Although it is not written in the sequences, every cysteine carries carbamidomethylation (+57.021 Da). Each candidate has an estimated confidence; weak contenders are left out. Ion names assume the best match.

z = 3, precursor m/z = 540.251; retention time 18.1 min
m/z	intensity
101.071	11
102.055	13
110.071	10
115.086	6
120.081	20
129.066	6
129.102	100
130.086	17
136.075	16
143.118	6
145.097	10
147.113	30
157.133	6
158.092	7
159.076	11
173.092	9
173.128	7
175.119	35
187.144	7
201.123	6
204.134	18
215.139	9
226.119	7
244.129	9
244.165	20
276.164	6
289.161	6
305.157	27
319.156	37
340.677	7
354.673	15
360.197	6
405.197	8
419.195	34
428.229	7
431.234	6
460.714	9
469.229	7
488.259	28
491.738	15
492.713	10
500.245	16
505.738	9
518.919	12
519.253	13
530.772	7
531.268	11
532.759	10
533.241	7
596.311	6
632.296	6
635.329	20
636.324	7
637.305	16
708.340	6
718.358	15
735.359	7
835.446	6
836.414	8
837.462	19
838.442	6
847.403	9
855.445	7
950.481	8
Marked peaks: 175.119 -> y_1; 289.161 -> y_2; 360.197 -> y_3; 431.234 -> y_4; 488.259 -> y_5; 635.329 -> y_6; 500.245 -> b_4; 637.305 -> b_5; 319.156 -> b_5^2+; 708.340 -> b_6; 354.673 -> b_6^2+; 419.195 -> b_7^2+; 492.713 -> b_8^2+; 158.092 -> y_1-17; 718.358 -> y_7-64; 847.403 -> y_8-64; 120.081 -> b_2-17^2+; 518.919 -> precursor-64^3+; 102.055 -> imm E; 110.071 -> imm H; 519.253 -> precursor-64^3+ isotope
Ranking:
1) VREDHAEM(+15.99)FGAANR [99%]
Calculated monoisotopic mass: 1617.7318 Da
Intensity explained: 39%
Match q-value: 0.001
Order not shown by the fragments: V1-D4

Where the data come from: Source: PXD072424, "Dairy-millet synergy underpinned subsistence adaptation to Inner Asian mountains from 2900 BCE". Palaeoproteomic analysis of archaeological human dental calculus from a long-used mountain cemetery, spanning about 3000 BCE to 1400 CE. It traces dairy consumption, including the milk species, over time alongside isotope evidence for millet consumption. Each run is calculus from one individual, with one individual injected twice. Experimental condition: organism: Homo sapiens; material: dental calculus; extract: EDTA demineralization, FASP tryptic digest. Digestion of the proteins employed trypsin. Instrument | Q Exactive HF.